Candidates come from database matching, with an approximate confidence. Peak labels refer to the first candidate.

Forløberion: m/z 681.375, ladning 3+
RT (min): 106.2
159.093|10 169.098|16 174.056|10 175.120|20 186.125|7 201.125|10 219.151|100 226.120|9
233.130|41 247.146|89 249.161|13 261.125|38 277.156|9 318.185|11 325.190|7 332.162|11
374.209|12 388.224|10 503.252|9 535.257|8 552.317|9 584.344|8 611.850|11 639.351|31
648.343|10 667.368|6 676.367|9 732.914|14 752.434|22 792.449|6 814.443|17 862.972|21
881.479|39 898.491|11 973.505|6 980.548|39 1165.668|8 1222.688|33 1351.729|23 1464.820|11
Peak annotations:
ion	m/z
internal-AP	169.10
y1	175.12
internal-IS	201.13
a2	219.15
internal-PY-CO	233.13
b2	247.15
internal-YL-CO	249.16
internal-PY	261.13
internal-YL	277.16
b3	318.19
internal-APY	332.16
internal-PYL	374.21
internal-PYLE	503.25
y4	552.32
y10 2+	611.85
y5	639.35
y11-H2O 2+	667.37
y11 2+	676.37
y12 2+	732.91
y6	752.43
y13 2+	814.44
y14 2+	862.97
y7	881.48
y15 2+	898.49
y8	980.55
y9	1165.67
y10	1222.69
y11	1351.73
y12	1464.82
Candidate: VFAPYLEGK(+57.02)VEISTYLR
Probability correct: 0.90
Other candidates: nothing close
Mods: carbamidomethylation on K9
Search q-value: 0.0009
Observed mass: 2041.103 Da
Residues whose order the peaks leave open: V1-F2, T14-L16

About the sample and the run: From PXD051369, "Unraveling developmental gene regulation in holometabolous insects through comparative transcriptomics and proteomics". Species of origin: Bombyx mori. The peptides come from proteins digested with trypsin. Instrument = Orbitrap Exploris 480; fragmentation = HCD.